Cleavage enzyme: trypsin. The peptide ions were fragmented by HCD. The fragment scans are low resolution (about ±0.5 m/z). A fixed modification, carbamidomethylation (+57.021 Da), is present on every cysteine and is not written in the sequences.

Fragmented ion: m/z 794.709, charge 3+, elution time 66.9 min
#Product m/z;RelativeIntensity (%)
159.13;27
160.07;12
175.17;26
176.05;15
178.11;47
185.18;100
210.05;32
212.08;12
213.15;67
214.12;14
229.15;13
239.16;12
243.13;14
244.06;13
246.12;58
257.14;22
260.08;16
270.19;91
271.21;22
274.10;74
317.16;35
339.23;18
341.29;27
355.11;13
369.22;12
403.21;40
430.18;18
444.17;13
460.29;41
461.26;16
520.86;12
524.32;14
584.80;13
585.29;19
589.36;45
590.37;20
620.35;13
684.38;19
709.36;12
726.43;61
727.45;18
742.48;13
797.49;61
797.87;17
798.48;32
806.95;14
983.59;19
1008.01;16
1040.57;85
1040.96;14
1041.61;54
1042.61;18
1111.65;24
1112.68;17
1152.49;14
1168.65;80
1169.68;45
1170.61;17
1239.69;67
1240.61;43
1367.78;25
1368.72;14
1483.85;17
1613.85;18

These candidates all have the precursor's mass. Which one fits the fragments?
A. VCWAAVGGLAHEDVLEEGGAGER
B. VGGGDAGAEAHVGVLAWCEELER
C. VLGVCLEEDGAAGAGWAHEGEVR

Candidate C: VLGVCLEEDGAAGAGWAHEGEVR. Match counts for b and y ions: 3 for A, 8 for B and 20 for C.

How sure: 99%
Interpreted peaks:
- 159.13: immonium W
- 175.17: y1
- 185.18: a2
- 213.15: b2
- 257.14: y2-NH3
- 270.19: b3
- 274.10: y2
- 341.29: a4
- 369.22: b4
- 403.21: y3
- 460.29: y4
- 461.26: y4+i
- 520.86: y9^2
- 584.80: y11^2
- 589.36: y5
- 590.37: y5+i
- 620.35: y12^2
- 684.38: y14^2
- 709.36: y6-NH3
- 726.43: y6
- 727.45: y6+i
- 797.49: y7
- 983.59: y8
- 1040.57: y9
- 1111.65: y10
- 1112.68: y10+i
- 1168.65: y11
- 1169.68: y11+i
- 1239.69: y12
- 1240.61: y12+i
- 1367.78: y14
- 1368.72: y14+i